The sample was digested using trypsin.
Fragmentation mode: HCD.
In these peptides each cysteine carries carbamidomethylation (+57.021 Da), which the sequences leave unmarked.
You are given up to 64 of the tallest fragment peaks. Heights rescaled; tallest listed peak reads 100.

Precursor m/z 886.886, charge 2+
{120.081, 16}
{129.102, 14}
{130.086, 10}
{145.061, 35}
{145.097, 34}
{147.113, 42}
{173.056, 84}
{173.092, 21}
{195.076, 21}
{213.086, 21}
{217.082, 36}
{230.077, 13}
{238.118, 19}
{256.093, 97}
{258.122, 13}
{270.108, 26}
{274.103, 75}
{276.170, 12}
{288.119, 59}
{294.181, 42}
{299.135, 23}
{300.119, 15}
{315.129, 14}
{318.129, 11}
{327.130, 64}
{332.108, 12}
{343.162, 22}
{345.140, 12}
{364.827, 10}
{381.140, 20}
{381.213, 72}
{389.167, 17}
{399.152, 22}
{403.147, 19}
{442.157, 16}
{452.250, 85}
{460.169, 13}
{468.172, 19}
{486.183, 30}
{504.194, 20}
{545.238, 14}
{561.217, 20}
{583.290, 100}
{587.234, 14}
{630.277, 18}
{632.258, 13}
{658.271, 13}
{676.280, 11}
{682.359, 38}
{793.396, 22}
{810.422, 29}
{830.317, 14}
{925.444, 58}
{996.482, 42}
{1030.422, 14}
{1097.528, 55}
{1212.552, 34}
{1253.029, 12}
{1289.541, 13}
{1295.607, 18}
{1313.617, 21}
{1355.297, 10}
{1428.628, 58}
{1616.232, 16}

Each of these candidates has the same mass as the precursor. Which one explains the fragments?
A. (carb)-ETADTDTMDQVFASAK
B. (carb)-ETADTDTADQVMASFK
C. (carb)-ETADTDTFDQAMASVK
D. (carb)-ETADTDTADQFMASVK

B: (carb)-ETADTDTADQVMASFK. For the b and y ions, the match counts are 11 for A, 17 for B, 11 for C and 14 for D.

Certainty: 99%
Peak assignments:
mz,ion
120.081,F immonium
129.102,y1-18
130.086,y1-17
145.061,a1
145.097,int(TA-28)
147.113,y1
173.056,b1
173.092,int(TA)
217.082,int(DT)
256.093,b2-18
270.108,int(TAD-18)
274.103,b2
276.170,y2-18
288.119,int(TAD)
294.181,y2
300.119,int(TDT-18)
315.129,int(ADQ)
318.129,int(TDT)
327.130,b3-18
332.108,int(DTD)
343.162,int(DQV)
345.140,b3
381.213,y3
389.167,int(TADT)
403.147,int(ADTD)
442.157,b4-18
452.250,y4
460.169,b4
561.217,b5
583.290,y5
682.359,y6
793.396,y7-17
810.422,y7
830.317,b8-18
925.444,y8
996.482,y9
1097.528,y10
1212.552,y11
1428.628,y13